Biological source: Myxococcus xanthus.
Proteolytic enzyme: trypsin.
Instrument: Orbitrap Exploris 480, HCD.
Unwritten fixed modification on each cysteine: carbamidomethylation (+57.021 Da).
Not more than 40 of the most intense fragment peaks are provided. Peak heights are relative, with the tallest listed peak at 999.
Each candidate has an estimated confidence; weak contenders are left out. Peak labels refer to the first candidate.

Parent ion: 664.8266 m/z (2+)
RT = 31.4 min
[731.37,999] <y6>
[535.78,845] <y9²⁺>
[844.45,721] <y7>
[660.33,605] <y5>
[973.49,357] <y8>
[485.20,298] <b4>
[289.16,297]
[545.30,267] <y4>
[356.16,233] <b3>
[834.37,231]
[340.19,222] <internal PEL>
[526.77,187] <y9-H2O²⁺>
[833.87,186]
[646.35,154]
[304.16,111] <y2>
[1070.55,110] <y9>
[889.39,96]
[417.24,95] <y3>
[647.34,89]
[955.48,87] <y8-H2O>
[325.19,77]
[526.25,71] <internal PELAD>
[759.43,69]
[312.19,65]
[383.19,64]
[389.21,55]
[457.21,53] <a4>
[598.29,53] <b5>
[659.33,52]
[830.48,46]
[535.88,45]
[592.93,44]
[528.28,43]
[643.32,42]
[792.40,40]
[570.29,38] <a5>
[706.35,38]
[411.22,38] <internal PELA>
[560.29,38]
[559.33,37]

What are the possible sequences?
(-17.03)-QFPELADQLER
Reliability: secure, 99%
Other possibilities: -

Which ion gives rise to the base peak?
What appears at m/z 731.37 is y6, namely the last 6 residues (ADQLER), charge 1+.

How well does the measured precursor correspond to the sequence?
Error in ppm: -1.6 (calculated m/z 664.8277).